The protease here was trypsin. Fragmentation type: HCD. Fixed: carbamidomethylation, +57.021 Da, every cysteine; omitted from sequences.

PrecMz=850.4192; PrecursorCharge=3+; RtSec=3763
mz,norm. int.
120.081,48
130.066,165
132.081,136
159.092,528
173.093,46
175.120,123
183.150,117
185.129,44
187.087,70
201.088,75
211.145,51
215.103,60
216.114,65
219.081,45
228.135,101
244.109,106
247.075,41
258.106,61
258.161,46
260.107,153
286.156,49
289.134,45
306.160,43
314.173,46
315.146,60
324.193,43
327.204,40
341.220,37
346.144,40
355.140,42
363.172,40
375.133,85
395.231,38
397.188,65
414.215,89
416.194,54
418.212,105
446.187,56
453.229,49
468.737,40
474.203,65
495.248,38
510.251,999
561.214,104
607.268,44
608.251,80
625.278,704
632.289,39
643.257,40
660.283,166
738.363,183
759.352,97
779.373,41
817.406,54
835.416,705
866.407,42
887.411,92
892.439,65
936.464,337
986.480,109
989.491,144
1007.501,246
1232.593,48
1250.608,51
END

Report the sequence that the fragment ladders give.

For the precursor at m/z 850.4192 in charge state 3+, the neutral mass is 2548.236 Da.

Stepping through the y ions from the C-terminus, beginning from water plus a proton (19.018):
y1 175.120: +156.102 = R
y2 306.160: +131.040 = M
y3 453.229: +147.069 = F
y4 510.251: +57.022 = G
y5 625.278: +115.027 = tentatively D
y6 738.363: +113.085 = L/I
y7 835.416: +97.053 = P
y8 936.464: +101.048 = T
y9 1007.501: +71.037 = A
y11 1250.608: +243.107 = maybe D + K, or G + W; order not shown
Delta (MH+ - last y): 1298.64 = an unresolved gap

Start at 1.007 (a proton) and follow the b series from the N-terminus:
b2 215.103: +214.096 = maybe D + V; order not shown
b3 346.144: +131.041 = M
b4 474.203: +128.059 = Q
b5 660.283: +186.080 = W
b6 759.352: +99.069 = V
b7 887.411: +128.059 = Q
b8 986.480: +99.069 = V

b 986.480 plus y 1250.608 differs from the neutral mass plus two protons by 313.16 = an unresolved gap

That gives {214.096}MQWVQV{313.16}{243.107}ATPL{115.027}GFMR; these steps do not settle the rest. Read L as L or I.

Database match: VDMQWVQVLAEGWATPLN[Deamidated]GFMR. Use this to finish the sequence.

214.096 = VD (calculated 214.095)
313.16 = LAE (calculated 313.164)
243.107 = GW (calculated 243.101)
115.027 = N[Deamidated] (calculated 115.027)
Whole peptide: calculated 2548.224 Da, measured 2548.236.

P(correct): 0.99
Interpreted peaks:
| m/z | ion |
|---|---|
| 120.081 | F immonium |
| 159.092 | W immonium |
| 173.093 | AT internal |
| 175.120 | y1 |
| 183.150 | PL-CO internal |
| 185.129 | LA internal |
| 201.088 | AE internal |
| 211.145 | PL internal |
| 215.103 | b2 |
| 216.114 | GW-CO internal |
| 219.081 | DM-CO internal |
| 228.135 | VQ internal |
| 244.109 | GW internal |
| 247.075 | DM internal |
| 258.161 | WV-CO internal |
| 260.107 | MQ internal |
| 286.156 | WV internal |
| 289.134 | y2-NH3 |
| 306.160 | y2 |
| 314.173 | LAE internal |
| 315.146 | QW internal |
| 327.204 | VQV internal |
| 341.220 | QVL internal |
| 346.144 | b3 |
| 375.133 | DMQ internal |
| 414.215 | QWV internal |
| 416.194 | GWAT internal |
| 418.212 | y7++ |
| 446.187 | MQW internal |
| 453.229 | y3 |
| 468.737 | y8++ |
| 474.203 | b4 |
| 495.248 | y9-H2O++ |
| 510.251 | y4 |
| 561.214 | DMQW internal |
| 608.251 | y5-NH3 |
| 625.278 | y5 |
| 632.289 | a5 |
| 643.257 | b5-NH3 |
| 660.283 | b5 |
| 738.363 | y6 |
| 759.352 | b6 |
| 835.416 | y7 |
| 887.411 | b7 |
| 936.464 | y8 |
| 986.480 | b8 |
| 989.491 | y9-H2O |
| 1007.501 | y9 |
| 1232.593 | y11-H2O |
| 1250.608 | y11 |